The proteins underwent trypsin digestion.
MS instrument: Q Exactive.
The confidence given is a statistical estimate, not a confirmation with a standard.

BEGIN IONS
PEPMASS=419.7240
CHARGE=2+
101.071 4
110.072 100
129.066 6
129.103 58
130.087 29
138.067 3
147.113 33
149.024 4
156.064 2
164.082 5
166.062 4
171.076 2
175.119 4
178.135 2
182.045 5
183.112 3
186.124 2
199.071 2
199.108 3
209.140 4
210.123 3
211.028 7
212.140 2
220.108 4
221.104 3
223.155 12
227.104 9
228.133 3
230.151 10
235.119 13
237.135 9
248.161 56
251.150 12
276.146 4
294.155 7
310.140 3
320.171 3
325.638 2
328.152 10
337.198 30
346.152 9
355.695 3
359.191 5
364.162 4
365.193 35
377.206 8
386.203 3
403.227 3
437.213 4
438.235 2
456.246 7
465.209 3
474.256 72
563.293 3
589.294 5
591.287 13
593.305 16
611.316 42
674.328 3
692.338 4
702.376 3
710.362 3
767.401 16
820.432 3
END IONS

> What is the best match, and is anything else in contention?
AGVHPETK, probability 0.99

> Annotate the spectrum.
147.11 -> y1 | 248.16 -> y2 | 377.21 -> y3 | 474.26 -> y4 | 611.32 -> y5 | 355.70 -> y6^2 | 767.40 -> y7 | 129.07 -> b2 | 228.13 -> b3 | 365.19 -> b4 | 591.29 -> b6 | 692.34 -> b7 | 129.10 -> y1-H2O | 130.09 -> y1-NH3 | 230.15 -> y2-H2O | 359.19 -> y3-H2O | 456.25 -> y4-H2O | 593.31 -> y5-H2O | 210.12 -> b3-H2O | 674.33 -> b7-H2O | 101.07 -> a2 | 337.20 -> a4 | 563.29 -> a6 | 199.11 -> internal PE-CO | 209.14 -> internal VH-CO | 227.10 -> internal PE | 235.12 -> internal HP | 237.14 -> internal VH | 294.16 -> internal GVH | 310.14 -> internal PET-H2O | 328.15 -> internal PET | 346.15 -> internal HPE-H2O | 364.16 -> internal HPE | 465.21 -> internal HPET | 110.07 -> Imm-H